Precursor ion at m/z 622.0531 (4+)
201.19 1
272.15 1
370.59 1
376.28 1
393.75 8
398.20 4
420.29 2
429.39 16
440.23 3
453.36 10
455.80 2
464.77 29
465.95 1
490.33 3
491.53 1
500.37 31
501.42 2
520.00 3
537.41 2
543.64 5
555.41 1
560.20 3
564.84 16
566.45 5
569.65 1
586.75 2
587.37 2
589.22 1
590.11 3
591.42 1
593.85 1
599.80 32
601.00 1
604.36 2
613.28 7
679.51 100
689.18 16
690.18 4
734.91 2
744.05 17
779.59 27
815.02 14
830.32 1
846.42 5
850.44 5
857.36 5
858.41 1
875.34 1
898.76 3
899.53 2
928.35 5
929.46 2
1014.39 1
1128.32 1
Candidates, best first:
1. [TMT6plex]-SAGDEPAAAEPEPRPEDAGHRP (99%)
Elemental formula: C101[13C]4H162N31[15N]O38
Calculated monoisotopic mass: 2484.1832 Da
Explained intensity: 85%
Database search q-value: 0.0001
From protein: Anoctamin-8 (Ano8, Q6PB70)
Neutral mass: 2484.183 Da
Order not shown by the fragments: S1-D4, P13-P22
Fragment annotation:
201.19 1 n/a
272.15 1 n/a
370.59 1 n/a
376.28 1 n/a
393.75 8 n/a
398.20 4 n/a
420.29 2 n/a
429.39 16 b7++
440.23 3 n/a
453.36 10 y12+++
455.80 2 n/a
464.77 29 b8++
465.95 1 n/a
490.33 3 n/a
491.53 1 n/a
500.37 31 b9++
501.42 2 n/a
520.00 3 n/a
537.41 2 n/a
543.64 5 y15+++
555.41 1 n/a
560.20 3 b4
564.84 16 b10++
566.45 5 y10++
569.65 1 n/a
586.75 2 n/a
587.37 2 n/a
589.22 1 n/a
590.11 3 n/a
591.42 1 n/a
593.85 1 n/a
599.80 32 y17+++
601.00 1 n/a
604.36 2 n/a
613.28 7 b11++
679.51 100 y12++
689.18 16 b5
690.18 4 b5 M+1
734.91 2 y13-H2O++
744.05 17 y13++
779.59 27 y14++
815.02 14 y15++
830.32 1 n/a
846.42 5 n/a
850.44 5 y16++
857.36 5 b7
858.41 1 b7 M+1
875.34 1 n/a
898.76 3 y17++
899.53 2 n/a
928.35 5 b8
929.46 2 b8 M+1
1014.39 1 n/a
1128.32 1 n/a

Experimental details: Taxonomy: Mus musculus. Proteolysis was carried out with trypsin. Precursor fragmentation: CID. Low-resolution MS/MS; allow 0.5 m/z on fragment masses.